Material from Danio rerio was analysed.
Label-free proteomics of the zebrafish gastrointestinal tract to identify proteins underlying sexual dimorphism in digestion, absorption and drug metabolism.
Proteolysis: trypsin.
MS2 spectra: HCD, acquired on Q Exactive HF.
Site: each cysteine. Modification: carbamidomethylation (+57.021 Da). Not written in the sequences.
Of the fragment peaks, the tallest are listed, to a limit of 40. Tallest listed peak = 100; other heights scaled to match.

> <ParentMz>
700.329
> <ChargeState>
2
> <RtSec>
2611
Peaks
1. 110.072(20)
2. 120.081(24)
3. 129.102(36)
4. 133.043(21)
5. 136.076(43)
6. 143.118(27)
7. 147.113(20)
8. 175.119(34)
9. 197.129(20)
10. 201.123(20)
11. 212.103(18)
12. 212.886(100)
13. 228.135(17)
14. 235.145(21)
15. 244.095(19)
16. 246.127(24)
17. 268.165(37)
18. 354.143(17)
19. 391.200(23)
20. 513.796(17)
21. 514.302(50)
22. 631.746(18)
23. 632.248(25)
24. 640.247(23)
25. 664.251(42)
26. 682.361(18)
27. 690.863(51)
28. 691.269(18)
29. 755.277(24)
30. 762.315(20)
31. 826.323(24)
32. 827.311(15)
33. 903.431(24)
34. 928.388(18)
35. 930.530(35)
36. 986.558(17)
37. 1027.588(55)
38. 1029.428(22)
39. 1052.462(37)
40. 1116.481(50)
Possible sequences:
1. GLISTFNEM[+15.9949]SER: fairly high, 90%
Explained intensity: 17%
Bonds covered: 5 of 11
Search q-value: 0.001
Protein match: Cytochrome P450 46A1.3 isoform X1 (cyp46a1.3, A0AC58I4Y0)
Organism: Danio rerio
Neutral mass: 1398.643 Da
Order not fixed by the main ion series: G1-I3, F6-M9, S10-E11
Labelled peaks:
m/z 1116.481: y9
m/z 175.119: y1
m/z 143.118: a2
m/z 120.081: imm. F
m/z 391.200: y3
m/z 1029.428: y8
m/z 928.388: y7